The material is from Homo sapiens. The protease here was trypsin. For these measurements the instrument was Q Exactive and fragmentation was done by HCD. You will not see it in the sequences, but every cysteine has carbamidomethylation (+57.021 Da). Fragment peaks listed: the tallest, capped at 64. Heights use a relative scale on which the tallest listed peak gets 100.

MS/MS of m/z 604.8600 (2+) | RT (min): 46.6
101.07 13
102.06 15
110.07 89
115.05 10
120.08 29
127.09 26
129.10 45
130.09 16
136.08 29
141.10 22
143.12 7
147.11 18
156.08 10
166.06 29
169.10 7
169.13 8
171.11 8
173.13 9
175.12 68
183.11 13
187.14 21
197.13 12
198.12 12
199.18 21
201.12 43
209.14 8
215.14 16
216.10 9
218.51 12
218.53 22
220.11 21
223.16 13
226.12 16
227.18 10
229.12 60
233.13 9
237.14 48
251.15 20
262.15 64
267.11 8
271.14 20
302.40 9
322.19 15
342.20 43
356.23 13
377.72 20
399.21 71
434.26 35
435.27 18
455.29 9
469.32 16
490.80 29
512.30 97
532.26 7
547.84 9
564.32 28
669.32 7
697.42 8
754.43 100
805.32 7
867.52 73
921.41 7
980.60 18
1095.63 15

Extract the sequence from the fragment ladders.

The precursor sits at m/z 604.8600 with charge 2+, so the neutral mass is 1207.705 Da.

Reading from the C-terminal end, the y series starts at water plus a proton (19.018):
y1 175.12: +156.10 = R
y2 262.15: +87.03 = S
y3 399.21: +137.06 = H
y4 512.30: +113.09 = L/I
y 754.43: +242.13 = a gap (could be E + L/I, or K + N, in either order)
y 867.52: +113.09 = L/I
y 980.60: +113.08 = L/I
y 1095.63: +115.03 = D
Interval from the last y ion to the full peptide (MH+): 113.08 = L/I

b ladder from the N-terminus, baseline proton = 1.007:
b2 229.12: +228.11 = a gap (could be D + L/I, or E + V, or M + P, in either order)
b3 342.20: +113.08 = L/I
b4 455.29: +113.09 = L/I
b 697.42: +242.13 = a gap (could be E + L/I, or K + N, in either order)

What the steps support is LDLL<gap 242.13>LHSR; they leave the rest open. I and L are not distinguished.

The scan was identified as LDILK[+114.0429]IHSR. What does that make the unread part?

242.13 = K[+114.0429] (calculated 242.138)
The whole peptide comes to 1207.704 Da, against 1207.705 measured.

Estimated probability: 0.99
Ion assignments:
mz,ion
110.07,imm. H
175.12,y1
199.18,int(IL-CO)
201.12,a2
223.16,int(IH-CO)
227.18,int(IL)
229.12,b2
251.15,int(IH)
262.15,y2
342.20,b3
356.23,int(LK[+114.0429])
377.72,y5++
399.21,y3
434.26,y6++
455.29,b4
469.32,int(ILK[+114.0429])
490.80,y7++
512.30,y4
697.42,b5
754.43,y5
867.52,y6
980.60,y7
1095.63,y8